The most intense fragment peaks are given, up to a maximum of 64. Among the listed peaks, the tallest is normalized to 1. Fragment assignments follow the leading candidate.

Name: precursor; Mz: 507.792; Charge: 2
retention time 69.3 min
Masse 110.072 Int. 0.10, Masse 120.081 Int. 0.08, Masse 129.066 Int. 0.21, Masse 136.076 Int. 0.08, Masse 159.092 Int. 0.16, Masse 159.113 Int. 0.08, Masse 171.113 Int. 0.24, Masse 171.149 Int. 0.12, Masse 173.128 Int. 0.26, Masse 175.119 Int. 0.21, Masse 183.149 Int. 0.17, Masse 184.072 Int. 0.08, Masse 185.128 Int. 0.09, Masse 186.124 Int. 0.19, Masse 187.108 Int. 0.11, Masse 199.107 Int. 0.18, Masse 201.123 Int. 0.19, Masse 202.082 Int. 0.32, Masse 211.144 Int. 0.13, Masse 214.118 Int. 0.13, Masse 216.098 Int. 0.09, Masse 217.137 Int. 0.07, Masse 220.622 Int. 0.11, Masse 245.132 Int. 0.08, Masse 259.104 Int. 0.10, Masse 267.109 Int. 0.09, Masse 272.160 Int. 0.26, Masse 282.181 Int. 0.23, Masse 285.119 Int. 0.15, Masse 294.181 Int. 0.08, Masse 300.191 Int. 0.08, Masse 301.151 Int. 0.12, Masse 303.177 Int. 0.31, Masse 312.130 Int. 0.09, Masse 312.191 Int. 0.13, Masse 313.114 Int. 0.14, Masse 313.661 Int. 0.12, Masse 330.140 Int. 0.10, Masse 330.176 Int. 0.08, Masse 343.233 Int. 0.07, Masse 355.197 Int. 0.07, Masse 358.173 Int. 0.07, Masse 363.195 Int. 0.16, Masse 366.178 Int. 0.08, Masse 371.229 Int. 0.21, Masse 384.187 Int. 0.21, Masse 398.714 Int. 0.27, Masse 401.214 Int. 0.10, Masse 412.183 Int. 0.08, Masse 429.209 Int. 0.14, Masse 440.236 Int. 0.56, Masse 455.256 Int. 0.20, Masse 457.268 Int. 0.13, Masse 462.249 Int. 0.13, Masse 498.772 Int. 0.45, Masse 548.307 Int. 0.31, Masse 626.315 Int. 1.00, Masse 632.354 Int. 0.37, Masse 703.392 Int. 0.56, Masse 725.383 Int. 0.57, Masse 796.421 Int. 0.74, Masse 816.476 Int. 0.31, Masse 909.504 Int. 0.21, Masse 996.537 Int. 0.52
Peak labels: 175.119 [y1 +R] | 462.249 [y4 +GMV] | 632.354 [y6 +GL] | 703.392 [y7 +A] | 816.476 [y8 +L] | 457.268 [y9++ +P] | 199.107 [b2 +TP] | 312.191 [b3 +L] | 294.181 [b3-H2O] | 171.113 [a2]
Candidate sequences:
  TPLAGLGMVR	99%
Modifications: none; Calculated monoisotopic mass: 1013.5692 Da; Matched intensity: 18%; Bond coverage: 6 of 9; Protein match: Uncharacterized protein family UPF0592 (A0A0F7SPZ0); Residues: 322-331; Precursor neutral mass: 1013.569 Da
Further peaks fit a co-eluting peptide: AGSNVVSLAVWHGAR (3+, m/z 508.61): 129.066 [b2] | 216.098 [b3] | 303.177 [y3] | 330.140 [b4] | 429.209 [b5] | 440.236 [y4] | 626.315 [y5] | 725.383 [y6] | 796.421 [y7] | 909.504 [y8] | 996.537 [y9]

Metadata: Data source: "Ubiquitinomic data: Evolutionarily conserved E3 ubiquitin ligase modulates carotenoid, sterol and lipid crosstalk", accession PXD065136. The sample was obtained from Phaffia rhodozyma. Sample conditions: strain: CBS 6938; material: cells; time: 12 h culture; extract: K-ε-GG ubiquitin remnant peptide enrichment. The peptides result from digestion with trypsin. These are HCD spectra acquired on Q Exactive HF-X.